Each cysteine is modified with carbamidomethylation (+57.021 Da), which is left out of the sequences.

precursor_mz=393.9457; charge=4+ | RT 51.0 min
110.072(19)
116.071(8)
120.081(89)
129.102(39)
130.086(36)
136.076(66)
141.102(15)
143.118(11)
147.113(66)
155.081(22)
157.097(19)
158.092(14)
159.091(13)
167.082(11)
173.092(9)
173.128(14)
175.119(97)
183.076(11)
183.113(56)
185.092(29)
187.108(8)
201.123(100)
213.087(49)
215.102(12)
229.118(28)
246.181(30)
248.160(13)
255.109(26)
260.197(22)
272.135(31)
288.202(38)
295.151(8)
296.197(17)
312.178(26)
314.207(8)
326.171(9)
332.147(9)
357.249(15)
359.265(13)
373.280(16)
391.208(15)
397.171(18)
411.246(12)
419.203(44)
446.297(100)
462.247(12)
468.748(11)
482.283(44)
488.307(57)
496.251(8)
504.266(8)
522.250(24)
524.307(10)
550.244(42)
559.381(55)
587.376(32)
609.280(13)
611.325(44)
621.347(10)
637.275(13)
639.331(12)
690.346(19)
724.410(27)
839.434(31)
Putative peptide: DRFMSPDIEAVHR, 0.99
Molecular formula: C67H105N21O21S; Calculated monoisotopic mass: 1571.7515 Da; Mass error: +1.4 ppm; Bond coverage: 11 of 12; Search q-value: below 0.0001; Protein's organism: Dicentrarchus labrax; Observed mass: 1571.754 Da; Stretches of unproven order: D1-R2
Interpreted peaks:
175.119 → y1
312.178 → y2
411.246 → y3
482.283 → y4
611.325 → y5
724.410 → y6
839.434 → y7
468.748 → y8++
272.135 → b2
419.203 → b3
550.244 → b4
637.275 → b5
158.092 → y1-NH3
295.151 → y2-NH3
255.109 → b2-NH3
391.208 → a3
522.250 → a4
609.280 → a5
326.171 → int(PDI)
110.072 → imm(H)
120.081 → imm(F)

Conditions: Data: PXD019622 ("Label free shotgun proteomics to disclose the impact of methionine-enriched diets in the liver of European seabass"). Material from Dicentrarchus labrax was analysed. Sample conditions: material: liver; time: 85 days of feeding. Protein cleavage by trypsin. Analysis was carried out on Q Exactive.